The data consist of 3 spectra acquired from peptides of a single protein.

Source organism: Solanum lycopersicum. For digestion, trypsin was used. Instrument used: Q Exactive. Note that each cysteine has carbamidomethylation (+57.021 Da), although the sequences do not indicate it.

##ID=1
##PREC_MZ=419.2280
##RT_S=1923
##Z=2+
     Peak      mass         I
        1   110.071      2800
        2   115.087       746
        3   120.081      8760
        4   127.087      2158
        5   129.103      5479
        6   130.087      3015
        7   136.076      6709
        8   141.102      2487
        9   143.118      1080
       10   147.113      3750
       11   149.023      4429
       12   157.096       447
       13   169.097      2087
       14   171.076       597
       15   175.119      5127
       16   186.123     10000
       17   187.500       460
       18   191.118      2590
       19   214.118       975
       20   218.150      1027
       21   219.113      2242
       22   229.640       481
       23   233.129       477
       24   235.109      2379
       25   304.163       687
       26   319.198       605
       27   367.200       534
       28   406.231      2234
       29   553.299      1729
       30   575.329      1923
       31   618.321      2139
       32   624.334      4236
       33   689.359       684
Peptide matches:
1. NVAFSTAK (99%)
Peak annotations: [(120.081, "imm(F)"), (129.103, "y_1-18"), (130.087, "y_1-17"), (147.113, "y_1"), (186.123, "a_2"), (191.118, "internal-AF-28"), (214.118, "b_2"), (218.150, "y_2"), (219.113, "internal-AF"), (235.109, "internal-FS"), (304.163, "y_6-17^2+"), (319.198, "y_3"), (406.231, "y_4"), (553.299, "y_5"), (624.334, "y_6")]

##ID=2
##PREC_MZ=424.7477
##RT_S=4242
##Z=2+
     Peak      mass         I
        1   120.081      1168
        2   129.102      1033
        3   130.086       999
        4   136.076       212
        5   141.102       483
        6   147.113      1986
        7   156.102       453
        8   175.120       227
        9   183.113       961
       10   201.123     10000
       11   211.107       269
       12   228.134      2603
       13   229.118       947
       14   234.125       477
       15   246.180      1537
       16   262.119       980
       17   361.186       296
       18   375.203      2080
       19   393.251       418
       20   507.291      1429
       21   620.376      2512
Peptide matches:
1. DLINFVK (99%)
Peak annotations: [(120.081, "imm(F)"), (129.102, "y_1-18"), (130.086, "y_1-17"), (147.113, "y_1"), (201.123, "a_2"), (211.107, "b_2-18"), (228.134, "internal-IN"), (229.118, "b_2"), (234.125, "internal-NF-28"), (246.180, "y_2"), (262.119, "internal-NF"), (361.186, "internal-NFV"), (375.203, "internal-INF"), (393.251, "y_3"), (507.291, "y_4"), (620.376, "y_5")]

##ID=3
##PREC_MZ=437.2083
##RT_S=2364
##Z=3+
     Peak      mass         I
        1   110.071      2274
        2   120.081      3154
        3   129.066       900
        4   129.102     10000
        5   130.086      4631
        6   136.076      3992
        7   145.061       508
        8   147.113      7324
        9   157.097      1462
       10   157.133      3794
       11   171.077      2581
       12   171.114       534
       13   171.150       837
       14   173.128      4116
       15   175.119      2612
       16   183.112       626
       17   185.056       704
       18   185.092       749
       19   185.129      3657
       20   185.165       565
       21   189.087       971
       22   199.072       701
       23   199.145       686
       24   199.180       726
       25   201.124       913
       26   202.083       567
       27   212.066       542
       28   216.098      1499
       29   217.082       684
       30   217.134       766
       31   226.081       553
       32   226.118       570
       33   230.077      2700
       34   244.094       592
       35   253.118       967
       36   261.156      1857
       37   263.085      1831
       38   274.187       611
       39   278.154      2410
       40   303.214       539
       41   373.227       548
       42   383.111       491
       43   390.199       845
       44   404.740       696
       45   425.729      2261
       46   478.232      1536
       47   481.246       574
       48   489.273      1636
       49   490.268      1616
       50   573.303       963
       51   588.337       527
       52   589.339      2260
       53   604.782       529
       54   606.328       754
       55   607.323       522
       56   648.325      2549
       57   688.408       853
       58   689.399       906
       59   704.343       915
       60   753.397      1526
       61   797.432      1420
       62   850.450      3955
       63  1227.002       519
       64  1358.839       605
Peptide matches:
1. TDNEPFKAEMK (99%)
Peak annotations: [(120.081, "imm(F)"), (129.102, "y_1-18"), (130.086, "y_1-17"), (147.113, "y_1"), (189.087, "a_2"), (199.072, "b_2-18"), (217.082, "b_2"), (278.154, "y_2"), (373.227, "internal-PFK"), (425.729, "y_7^2+"), (478.232, "y_4"), (481.246, "y_8-18^2+"), (573.303, "internal-PFKAE"), (604.782, "y_10^2+"), (606.328, "y_5"), (704.343, "internal-PFKAEM"), (753.397, "y_6"), (850.450, "y_7")]

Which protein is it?
Beta-galactosidase (TBG5, E3UVW7).

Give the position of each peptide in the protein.
DLINFVK (102-108), TDNEPFKAEMK (148-158), NVAFSTAK (416-423).

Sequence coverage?
26 out of 852 residues (3%).